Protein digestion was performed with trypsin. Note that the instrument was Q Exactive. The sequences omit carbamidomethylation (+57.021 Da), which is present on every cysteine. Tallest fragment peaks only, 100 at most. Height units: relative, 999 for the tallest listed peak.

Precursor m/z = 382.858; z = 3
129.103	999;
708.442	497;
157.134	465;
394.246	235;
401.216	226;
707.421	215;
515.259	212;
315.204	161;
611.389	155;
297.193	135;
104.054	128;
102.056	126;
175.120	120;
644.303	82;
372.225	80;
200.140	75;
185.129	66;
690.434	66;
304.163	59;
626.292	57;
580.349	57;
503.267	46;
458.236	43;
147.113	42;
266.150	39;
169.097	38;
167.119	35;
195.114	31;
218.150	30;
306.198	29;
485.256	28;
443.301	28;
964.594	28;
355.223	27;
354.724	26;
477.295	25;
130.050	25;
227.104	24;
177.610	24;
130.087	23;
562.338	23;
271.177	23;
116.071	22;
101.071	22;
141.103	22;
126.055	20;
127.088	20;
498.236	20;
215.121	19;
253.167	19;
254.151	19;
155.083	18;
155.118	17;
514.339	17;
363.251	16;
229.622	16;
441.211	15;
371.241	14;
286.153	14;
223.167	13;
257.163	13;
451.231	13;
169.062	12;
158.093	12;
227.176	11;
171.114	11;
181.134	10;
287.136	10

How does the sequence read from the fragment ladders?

A neutral mass of 1145.552 Da follows from the precursor at m/z 382.858 with charge 3+.

The y series is read from the C-terminus and starts from water plus a proton (19.018):
y1 175.120: +156.102 = R
y2 304.163: +129.043 = E
y3 401.216: +97.053 = P
y4 458.236: +57.020 = G
y5 515.259: +57.023 = G
y6 644.303: +129.044 = E
What is left from the last y ion to MH+: 502.26 = a gap of unknown composition

The b series goes from the N-terminus, and its starting value is a proton (1.007):
b2 200.140: +199.133 = a gap, perhaps A + K
b3 271.177: +71.037 = A
b4 372.225: +101.048 = T
b5 503.267: +131.042 = M

Result: [199.133]ATMEGGPER, incomplete where a mass is shown.

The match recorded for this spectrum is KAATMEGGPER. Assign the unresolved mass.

199.133 = KA (calculated 199.132)
Whole peptide: calculated 1145.550 Da, measured 1145.552.

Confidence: near certain
Peak labels: Imm-E at 102.056 | Imm-M at 104.054 | b(3)-H2O(2+) at 127.088 | y(1)-NH3 at 158.093 | y(1) at 175.120 | b(4)-H2O(2+) at 177.610 | b(2) at 200.140 | y(4)(2+) at 229.622 | b(3)-H2O at 253.167 | b(3)-NH3 at 254.151 | b(3) at 271.177 | y(2)-H2O at 286.153 | y(2)-NH3 at 287.136 | y(2) at 304.163 | b(4) at 372.225 | y(3) at 401.216 | y(4)-NH3 at 441.211 | y(4) at 458.236 | b(5)-H2O at 485.256 | y(5)-NH3 at 498.236 | b(5) at 503.267 | y(5) at 515.259 | y(6)-H2O at 626.292 | y(6) at 644.303
Probably mixed in: AIGAKPPAKPAK (3+), giving y(1) at 147.113 | b(2) at 185.129 | y(2) at 218.150 | y(3) at 315.204 | y(4) at 443.301 | y(5) at 514.339 | y(6) at 611.389 | y(7) at 708.442 | y(10) at 964.594